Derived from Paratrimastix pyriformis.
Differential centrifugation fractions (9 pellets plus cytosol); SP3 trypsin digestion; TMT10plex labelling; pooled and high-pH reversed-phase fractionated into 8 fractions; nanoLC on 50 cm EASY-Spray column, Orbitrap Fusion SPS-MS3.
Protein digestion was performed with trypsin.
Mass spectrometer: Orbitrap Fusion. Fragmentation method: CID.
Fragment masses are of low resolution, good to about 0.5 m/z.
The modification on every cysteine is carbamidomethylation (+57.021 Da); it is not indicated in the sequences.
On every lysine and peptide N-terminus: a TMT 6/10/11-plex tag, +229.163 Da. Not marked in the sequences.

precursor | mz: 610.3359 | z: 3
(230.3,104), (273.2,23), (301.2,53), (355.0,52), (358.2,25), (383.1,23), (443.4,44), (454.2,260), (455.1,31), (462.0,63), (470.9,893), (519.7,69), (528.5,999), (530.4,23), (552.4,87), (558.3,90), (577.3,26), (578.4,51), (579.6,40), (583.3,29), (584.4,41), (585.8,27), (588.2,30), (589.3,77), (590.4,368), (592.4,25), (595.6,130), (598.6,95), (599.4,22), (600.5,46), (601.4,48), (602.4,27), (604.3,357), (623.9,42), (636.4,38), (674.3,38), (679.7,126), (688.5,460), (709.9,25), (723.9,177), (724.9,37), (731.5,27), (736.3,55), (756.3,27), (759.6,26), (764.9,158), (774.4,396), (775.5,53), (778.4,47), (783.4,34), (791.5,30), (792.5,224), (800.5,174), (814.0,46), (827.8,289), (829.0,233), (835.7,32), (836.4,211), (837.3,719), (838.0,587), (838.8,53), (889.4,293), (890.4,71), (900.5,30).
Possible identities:
#1 AGISTDDKEAHAR	99%
Formula: C71[13C]8H131N21[15N]2O26; Monoisotopic mass: 1827.9845 Da; Matched intensity: 57%; Bond coverage: 11 of 12; Organism: Paratrimastix pyriformis; Residues the ladder does not order: I3-S4
Ions assigned:
* 454.2 = y4
* 583.3 = y5
* 470.9 = y6^2+
* 528.5 = y7^2+
* 585.8 = y8^2+
* 636.4 = y9^2+
* 736.3 = y11^2+
* 764.9 = y12^2+
* 301.2 = b1
* 358.2 = b2
* 558.3 = b4
* 774.4 = b6
* 889.4 = b7
* 623.9 = b8^2+
* 688.5 = b9^2+
* 723.9 = b10^2+
* 792.5 = b11^2+
* 827.8 = b12^2+
* 552.4 = b12^3+
* 273.2 = a1
* 604.3 = precursor-H2O^3+
* 455.1 = y4 isotope
* 775.5 = b6 isotope
* 890.4 = b7 isotope